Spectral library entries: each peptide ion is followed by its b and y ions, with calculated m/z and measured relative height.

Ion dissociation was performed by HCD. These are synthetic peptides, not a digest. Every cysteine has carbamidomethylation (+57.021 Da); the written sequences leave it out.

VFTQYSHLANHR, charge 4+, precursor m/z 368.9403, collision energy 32
156.593 2 y2^2; 175.119 50 y1; 247.144 5 b2; 305.675 3 y5^2; 312.178 24 y2;
374.204 39 y6^2; 417.720 17 y7^2; 426.221 25 y3; 497.258 100 y4; 563.281 2 y9^2;
610.342 83 y5; 613.805 4 y10^2; 747.401 24 y6; 834.433 31 y7; 997.496 15 y8

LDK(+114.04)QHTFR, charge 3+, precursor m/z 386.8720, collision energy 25
175.119 11 y1; 229.118 8 b2; 280.651 5 y4^2; 322.187 8 y2; 344.680 3 y5^2;
423.235 33 y3; 465.749 34 y6^2; 523.262 100 y7^2; 560.294 21 y4; 688.353 13 y5

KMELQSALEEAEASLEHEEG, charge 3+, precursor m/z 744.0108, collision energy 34
389.185 14 b3; 451.244 10 b8^2; 471.183 100 y4; 502.269 22 b4; 515.766 22 b9^2;
580.287 22 b10^2; 600.226 31 y5; 615.805 18 b11^2; 630.328 24 b5; 713.310 22 y6;
717.360 22 b6; 788.397 100 b7; 800.342 67 y7; 871.379 61 y8; 901.481 76 b8;
1000.422 31 y9; 1030.524 61 b9; 1071.459 18 y10; 1159.566 31 b10; 1230.604 26 b11

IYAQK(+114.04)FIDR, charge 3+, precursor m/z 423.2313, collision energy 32
175.119 41 y1; 277.155 19 b2; 290.146 32 y2; 348.192 4 b3; 396.722 6 y5^2;
403.230 55 y3; 460.751 2 y6^2; 476.250 2 b4; 496.270 8 y7^2; 550.298 100 y4;
718.388 2 b5; 792.436 48 y5; 920.495 19 y6; 991.532 12 y7

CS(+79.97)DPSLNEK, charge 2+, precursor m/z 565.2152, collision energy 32
147.113 15 y1; 276.155 7 y2; 328.036 4 b2; 344.187 36 y6^2; 390.198 20 y3;
443.063 5 b3; 503.282 11 y4; 590.314 24 y5; 687.367 100 y6; 802.394 10 y7;
969.392 3 y8

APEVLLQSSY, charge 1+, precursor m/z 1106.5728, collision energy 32
169.097 12 b2; 182.081 5 y1; 269.113 5 y2; 298.140 59 b3; 356.145 4 y3;
397.208 86 b4; 484.204 8 y4; 510.292 100 b5; 623.376 53 b6; 710.372 4 y6;
751.435 23 b7; 838.467 6 b8

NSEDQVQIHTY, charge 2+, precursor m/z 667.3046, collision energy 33
182.081 9 y1; 202.082 45 b2; 283.129 16 y2; 331.125 20 b3; 420.188 100 y3;
446.152 15 b4; 533.272 23 y4; 574.210 8 b5; 661.330 43 y5; 673.279 6 b6;
760.399 33 y6; 801.337 1 b7; 888.457 10 y7; 1003.484 28 y8; 1132.527 12 y9;
1219.559 3 y10